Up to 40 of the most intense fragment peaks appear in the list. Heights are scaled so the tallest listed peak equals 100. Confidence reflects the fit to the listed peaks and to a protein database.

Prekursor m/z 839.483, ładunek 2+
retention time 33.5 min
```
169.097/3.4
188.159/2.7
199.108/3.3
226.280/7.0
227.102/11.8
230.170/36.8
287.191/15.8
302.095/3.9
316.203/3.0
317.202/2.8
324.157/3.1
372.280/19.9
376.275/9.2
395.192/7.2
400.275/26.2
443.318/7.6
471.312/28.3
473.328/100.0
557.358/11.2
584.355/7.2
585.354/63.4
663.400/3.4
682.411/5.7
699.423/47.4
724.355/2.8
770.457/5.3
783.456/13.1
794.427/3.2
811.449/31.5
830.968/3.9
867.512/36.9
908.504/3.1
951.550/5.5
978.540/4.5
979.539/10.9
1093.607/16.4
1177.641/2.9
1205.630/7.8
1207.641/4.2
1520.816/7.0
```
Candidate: [TMT6plex]-GLANPEPAPEPK[TMT6plex]
Confidence: 99%
Modified residues: a TMT 6/10/11-plex tag on the N-terminus and a TMT 6/10/11-plex tag on K12
Monoisotopic mass: 1676.9503 Da
Backbone bonds with an ion: 10 of 11
Protein: Protein transport protein Sec16A (SEC16A, O15027)
Protein positions: 2253-2264
Stretches of unproven order: P9-E10
Peak annotations: 376.275 [y1] | 473.328 [y2] | 699.423 [y4] | 770.457 [y5] | 867.512 [y6] | 1093.607 [y8] | 1207.641 [y9] | 287.191 [b1] | 400.275 [b2] | 471.312 [b3] | 585.354 [b4] | 682.411 [b5] | 811.449 [b6] | 908.504 [b7] | 979.539 [b8] | 1205.630 [b10] | 584.355 [y3-H2O] | 978.540 [y7-H2O] | 794.427 [b6-NH3] | 372.280 [a2] | 443.318 [a3] | 557.358 [a4] | 783.456 [a6] | 951.550 [a8] | 1177.641 [a10] | 830.968 [precursor-NH3++] | 169.097 [int PA] | 199.108 [int PE-CO] | 227.102 [int PE] | 324.157 [int PEP] | 395.192 [int PEPA] | 230.170 [cleaved tag]

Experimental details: Source species: Homo sapiens. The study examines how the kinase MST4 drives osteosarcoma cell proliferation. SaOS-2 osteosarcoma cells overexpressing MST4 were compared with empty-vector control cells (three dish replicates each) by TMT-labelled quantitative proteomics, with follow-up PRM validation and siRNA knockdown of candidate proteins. Peptides were generated by digestion with trypsin. Recorded with HCD fragmentation (instrument: Orbitrap Fusion).